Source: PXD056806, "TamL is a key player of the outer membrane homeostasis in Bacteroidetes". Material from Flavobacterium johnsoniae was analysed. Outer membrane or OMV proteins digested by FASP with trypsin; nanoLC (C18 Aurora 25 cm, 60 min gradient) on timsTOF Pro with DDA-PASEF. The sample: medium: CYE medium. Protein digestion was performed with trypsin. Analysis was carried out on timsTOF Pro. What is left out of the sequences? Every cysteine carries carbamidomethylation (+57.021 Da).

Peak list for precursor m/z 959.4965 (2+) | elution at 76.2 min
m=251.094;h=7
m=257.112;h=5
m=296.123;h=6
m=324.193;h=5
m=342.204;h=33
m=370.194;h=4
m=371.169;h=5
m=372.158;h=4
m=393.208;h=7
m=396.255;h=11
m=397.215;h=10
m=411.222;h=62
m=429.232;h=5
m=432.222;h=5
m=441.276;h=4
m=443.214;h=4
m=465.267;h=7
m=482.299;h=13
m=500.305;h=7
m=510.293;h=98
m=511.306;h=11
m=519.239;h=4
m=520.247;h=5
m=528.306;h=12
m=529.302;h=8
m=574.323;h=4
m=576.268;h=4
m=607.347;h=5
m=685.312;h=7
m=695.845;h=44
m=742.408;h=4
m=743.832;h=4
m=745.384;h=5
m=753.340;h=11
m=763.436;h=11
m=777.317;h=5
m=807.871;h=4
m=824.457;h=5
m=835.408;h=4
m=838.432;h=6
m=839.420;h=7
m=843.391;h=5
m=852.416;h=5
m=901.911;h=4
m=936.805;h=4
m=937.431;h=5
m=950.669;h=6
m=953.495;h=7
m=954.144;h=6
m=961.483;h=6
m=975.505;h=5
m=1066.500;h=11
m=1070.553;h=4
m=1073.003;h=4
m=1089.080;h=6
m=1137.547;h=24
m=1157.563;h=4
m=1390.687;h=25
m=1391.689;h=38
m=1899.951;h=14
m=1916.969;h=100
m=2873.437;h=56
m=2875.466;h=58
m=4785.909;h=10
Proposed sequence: ELVSVPGVADVVSFGGEEK (prob. 99%)
PTMs: none
Molecular formula: C85H136N20O30
Monoisotopic mass: 1916.9731 Da
Precursor error: +2.8 ppm
Matched intensity: 46%
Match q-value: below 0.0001
From protein: Cobalt-zinc-cadmium resistance protein CzcA (SAMN05444388_10749, A0A1M5QJB6)
Protein's organism: Flavobacterium johnsoniae
Neutral mass: 1916.978 Da
Residues whose order the peaks leave open: E1-L2, P6-V8, D10-V11, S13-F14, G15-K19
Fragment annotation: 324.193 b3-H2O, 342.204 b3, 411.222 b4-H2O, 429.232 b4, 510.293 b5-H2O, 519.239 y5, 528.306 b5, 607.347 b6-H2O, 695.845 y14++, 745.384 y15++, 753.340 y7, 763.436 b8-H2O, 838.432 y17++, 852.416 y8, 1066.500 y10, 1137.547 y11, 1390.687 y14, 1391.689 y14 iso1